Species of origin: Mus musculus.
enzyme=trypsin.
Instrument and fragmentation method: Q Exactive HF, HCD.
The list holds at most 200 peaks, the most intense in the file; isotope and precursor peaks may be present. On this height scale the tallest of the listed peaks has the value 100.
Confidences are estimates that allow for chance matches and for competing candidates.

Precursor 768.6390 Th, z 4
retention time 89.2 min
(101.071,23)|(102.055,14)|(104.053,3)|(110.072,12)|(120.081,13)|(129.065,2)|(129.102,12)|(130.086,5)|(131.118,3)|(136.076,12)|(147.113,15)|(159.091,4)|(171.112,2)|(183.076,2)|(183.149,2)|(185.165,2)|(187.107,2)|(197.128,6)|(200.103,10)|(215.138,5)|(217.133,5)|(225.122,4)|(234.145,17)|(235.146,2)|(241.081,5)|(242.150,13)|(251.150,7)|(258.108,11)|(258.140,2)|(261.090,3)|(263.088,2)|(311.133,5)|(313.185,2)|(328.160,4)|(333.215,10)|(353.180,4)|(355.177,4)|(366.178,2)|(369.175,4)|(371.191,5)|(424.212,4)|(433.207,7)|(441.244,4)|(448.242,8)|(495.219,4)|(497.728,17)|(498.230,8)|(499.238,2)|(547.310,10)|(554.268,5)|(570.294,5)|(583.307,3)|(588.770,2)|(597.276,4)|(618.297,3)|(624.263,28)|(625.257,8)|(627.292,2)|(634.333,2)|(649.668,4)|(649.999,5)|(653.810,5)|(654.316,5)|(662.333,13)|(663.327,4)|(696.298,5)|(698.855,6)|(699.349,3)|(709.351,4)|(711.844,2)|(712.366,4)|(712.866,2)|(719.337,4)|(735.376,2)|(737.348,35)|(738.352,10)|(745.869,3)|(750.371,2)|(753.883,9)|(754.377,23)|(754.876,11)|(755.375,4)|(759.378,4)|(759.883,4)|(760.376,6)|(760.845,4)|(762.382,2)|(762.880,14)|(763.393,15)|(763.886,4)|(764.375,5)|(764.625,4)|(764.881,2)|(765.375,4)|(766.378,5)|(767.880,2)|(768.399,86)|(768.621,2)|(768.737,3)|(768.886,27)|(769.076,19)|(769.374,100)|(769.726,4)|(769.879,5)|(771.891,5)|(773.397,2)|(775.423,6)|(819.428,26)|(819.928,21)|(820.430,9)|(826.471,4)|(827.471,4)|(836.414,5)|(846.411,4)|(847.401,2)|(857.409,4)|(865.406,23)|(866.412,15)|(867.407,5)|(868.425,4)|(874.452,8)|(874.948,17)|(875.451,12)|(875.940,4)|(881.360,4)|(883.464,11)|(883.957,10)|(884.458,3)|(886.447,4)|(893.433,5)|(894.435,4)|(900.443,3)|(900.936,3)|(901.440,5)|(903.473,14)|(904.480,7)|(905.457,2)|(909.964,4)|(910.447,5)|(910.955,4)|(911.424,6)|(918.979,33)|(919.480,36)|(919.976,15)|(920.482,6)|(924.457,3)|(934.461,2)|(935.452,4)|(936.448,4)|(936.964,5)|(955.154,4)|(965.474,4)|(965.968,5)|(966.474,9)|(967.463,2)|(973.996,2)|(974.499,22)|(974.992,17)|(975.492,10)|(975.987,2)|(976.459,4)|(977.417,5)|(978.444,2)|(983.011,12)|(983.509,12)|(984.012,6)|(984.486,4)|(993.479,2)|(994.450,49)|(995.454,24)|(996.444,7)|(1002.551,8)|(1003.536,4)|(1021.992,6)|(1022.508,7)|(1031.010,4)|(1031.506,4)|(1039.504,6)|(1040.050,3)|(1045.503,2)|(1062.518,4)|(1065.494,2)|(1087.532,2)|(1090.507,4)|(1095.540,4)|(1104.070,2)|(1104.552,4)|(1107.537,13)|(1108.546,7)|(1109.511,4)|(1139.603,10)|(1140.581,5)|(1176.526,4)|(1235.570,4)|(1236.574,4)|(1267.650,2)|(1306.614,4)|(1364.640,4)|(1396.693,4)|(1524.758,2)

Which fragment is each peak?
147.113 is y1 | 234.145 is y2 | 333.215 is y3 | 448.242 is y4 | 547.310 is y5 | 662.333 is y6 | 775.423 is y7 | 903.473 is y8 | 1002.551 is y9 | 1139.603 is y10 | 1267.650 is y11 | 634.333 is y11^2 | 1396.693 is y12 | 698.855 is y12^2 | 1524.758 is y13 | 762.880 is y13^2 | 819.428 is y14^2 | 883.464 is y15^2 | 918.979 is y16^2 | 983.011 is y17^2 | 1104.070 is y19^2 | 251.150 is b2 | 366.178 is b3 | 495.219 is b4 | 624.263 is b5 | 737.348 is b6 | 369.175 is b6^2 | 865.406 is b7 | 433.207 is b7^2 | 994.450 is b8 | 497.728 is b8^2 | 1107.537 is b9 | 554.268 is b9^2 | 1235.570 is b10 | 618.297 is b10^2 | 1306.614 is b11 | 653.810 is b11^2 | 766.378 is b19^3 | 129.102 is y1-18 | 130.086 is y1-17 | 886.447 is y8-17 | 753.883 is y13-18^2 | 754.377 is y13-17^2 | 874.452 is y15-18^2 | 874.948 is y15-17^2 | 909.964 is y16-18^2 | 910.447 is y16-17^2 | 973.996 is y17-18^2 | 974.499 is y17-17^2 | 1095.540 is y19-17^2 | 719.337 is b6-18 | 847.401 is b7-18 | 977.417 is b8-17 | 1090.507 is b9-17 | 709.351 is a6 | 764.375 is precursor-17^4 | 187.107 is int. VS | 200.103 is int. QA | 242.150 is int. IQ | 258.108 is int. QE | 313.185 is int. LQA | 328.160 is int. QAQ | 353.180 is int. EIQ-18 | 371.191 is int. EIQ | 441.244 is int. LQAQ | 101.071 is imm. Q | 102.055 is imm. E | 110.072 is imm. H | 235.146 is y2 M+1 | 498.230 is b8^2 M+1 | 654.316 is b11^2 M+1 | 738.352 is b6 M+1 | 754.876 is y13-17^2 M+1 | 755.375 is y13-17^2 M+2 | 764.625 is precursor-17^4 M+1 | 764.881 is precursor-17^4 M+2 | 819.928 is y14^2 M+1 | 820.430 is y14^2 M+2 | 866.412 is b7 M+1 | 867.407 is b7 M+2 | 875.451 is y15-17^2 M+1 | 904.480 is y8 M+1 | 910.955 is y16-17^2 M+1 | 919.480 is y16^2 M+1 | 919.976 is y16^2 M+2 | 920.482 is y16^2 M+3 | 974.992 is y17-17^2 M+1 | 975.492 is y17-17^2 M+2 | 975.987 is y17-17^2 M+3 | 983.509 is y17^2 M+1 | 984.012 is y17^2 M+2 | 995.454 is b8 M+1 | 1108.546 is b9 M+1 | 1236.574 is b10 M+1

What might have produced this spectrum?
LHDEEIQELQAQIQEQHVQIDVDVSK
Match confidence: 99%
Alternative assignments: none

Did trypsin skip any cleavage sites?
There are none.

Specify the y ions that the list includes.
y1, y2, y3, y4, y5, y6, y7, y8, y9, y10, y11, y12, y13, y14, y15, y16, y17 and y19.

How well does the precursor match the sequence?
Theoretical m/z = 768.6375, thus error = +2.0 ppm.

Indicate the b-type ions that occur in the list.
b2, b3, b4, b5, b6, b7, b8, b9, b10, b11 and b19.